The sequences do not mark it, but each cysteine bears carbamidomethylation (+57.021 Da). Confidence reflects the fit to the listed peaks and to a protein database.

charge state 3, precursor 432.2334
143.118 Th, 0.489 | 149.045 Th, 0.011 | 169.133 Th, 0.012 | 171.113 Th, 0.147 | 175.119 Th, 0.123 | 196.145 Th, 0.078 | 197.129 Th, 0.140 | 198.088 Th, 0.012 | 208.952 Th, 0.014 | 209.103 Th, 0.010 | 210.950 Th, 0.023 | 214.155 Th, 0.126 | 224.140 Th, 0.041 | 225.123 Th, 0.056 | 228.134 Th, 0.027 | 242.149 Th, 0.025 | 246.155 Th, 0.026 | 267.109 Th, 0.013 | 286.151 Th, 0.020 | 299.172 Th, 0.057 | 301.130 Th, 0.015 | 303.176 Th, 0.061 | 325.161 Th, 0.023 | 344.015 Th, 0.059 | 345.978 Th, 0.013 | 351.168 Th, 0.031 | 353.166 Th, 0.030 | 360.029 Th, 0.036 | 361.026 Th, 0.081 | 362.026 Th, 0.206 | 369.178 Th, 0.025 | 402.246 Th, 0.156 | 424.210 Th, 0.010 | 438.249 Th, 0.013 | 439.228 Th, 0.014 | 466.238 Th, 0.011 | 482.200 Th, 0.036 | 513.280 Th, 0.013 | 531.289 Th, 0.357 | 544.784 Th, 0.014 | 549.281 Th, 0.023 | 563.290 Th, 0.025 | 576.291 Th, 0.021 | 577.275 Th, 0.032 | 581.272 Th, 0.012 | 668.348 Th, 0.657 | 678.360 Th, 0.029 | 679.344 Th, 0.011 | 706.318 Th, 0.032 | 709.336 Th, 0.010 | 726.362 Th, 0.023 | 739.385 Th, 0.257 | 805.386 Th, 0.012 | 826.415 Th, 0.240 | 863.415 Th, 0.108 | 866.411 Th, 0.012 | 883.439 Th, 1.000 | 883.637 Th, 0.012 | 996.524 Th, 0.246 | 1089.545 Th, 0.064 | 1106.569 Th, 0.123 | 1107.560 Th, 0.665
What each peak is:
y1 +R	175.12
y2 +Q	303.18
y3 +V	402.25
y4 +E	531.29
y5 +H	668.35
y6 +A	739.39
y7 +S	826.42
y8 +G	883.44
y9 +L	996.52
b2 +AV	171.11
b3 +Q	299.17
y2-NH3	286.15
y4-H2O	513.28
y8-NH3	866.41
y10-H2O	1106.57
y10-NH3	1107.56
a2	143.12
int(AH)	209.10
int(QL-CO)	214.16
int(VQ)	228.13
int(QL)	242.15
int(HE)	267.11
Sequence: AVQLGSAHEVQR
Reliability: 99%
Modified residues: none
Elemental formula: C54H91N19O18
Calculated monoisotopic mass: 1293.6789 Da
Intensity explained: 77%
Backbone bonds with an ion: 10 of 11
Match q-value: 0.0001
From protein: Spectrin alpha chain isoform X1 (LOC113494614, A0A7E5VKL6)
Position in protein: 1174-1185
Precursor neutral mass: 1293.678 Da
Stretches of unproven order: A1-V2

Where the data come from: The study covers Spodoptera frugiperda and Trichoplusia ni. Sample details: strain: High Five; material: cells; extract: tryptic peptides, high pH reversed-phase prefractionated; method: MaxQuant Andromeda peak list, HCD FTMS. For digestion, trypsin was used. Fragment peaks have been charge-reduced to 1+ wherever their charge could be determined.